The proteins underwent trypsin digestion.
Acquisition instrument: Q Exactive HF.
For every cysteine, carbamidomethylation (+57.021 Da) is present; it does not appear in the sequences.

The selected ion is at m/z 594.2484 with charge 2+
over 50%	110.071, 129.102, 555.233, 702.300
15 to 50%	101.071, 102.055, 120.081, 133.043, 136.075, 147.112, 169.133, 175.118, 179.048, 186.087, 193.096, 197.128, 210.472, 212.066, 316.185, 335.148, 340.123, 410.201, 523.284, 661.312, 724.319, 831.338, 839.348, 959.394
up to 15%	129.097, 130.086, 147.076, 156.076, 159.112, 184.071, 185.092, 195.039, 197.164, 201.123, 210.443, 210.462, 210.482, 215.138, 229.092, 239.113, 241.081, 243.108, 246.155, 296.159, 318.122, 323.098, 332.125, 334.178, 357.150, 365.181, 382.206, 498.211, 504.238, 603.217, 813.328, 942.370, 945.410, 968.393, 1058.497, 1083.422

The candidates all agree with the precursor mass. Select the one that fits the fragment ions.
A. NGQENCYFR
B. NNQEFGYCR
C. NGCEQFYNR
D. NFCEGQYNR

Choice B (NNQEFGYCR). Count of matched b and y ions: 1 for A, 9 for B, 1 for C and 1 for D.

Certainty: high
Identified fragments: 702.300 y5; 555.233 y4; 136.075 imm Y; 831.338 y6; 120.081 imm F; 175.118 y1; 959.394 y7; 102.055 imm E; 101.071 imm Q; 212.066 b2-NH3; 133.043 imm C(cam); 335.148 y2; 340.123 b3-NH3; 229.092 b2; 813.328 y6-H2O; 942.370 y7-NH3; 318.122 y2-NH3; 498.211 y3; 357.150 b3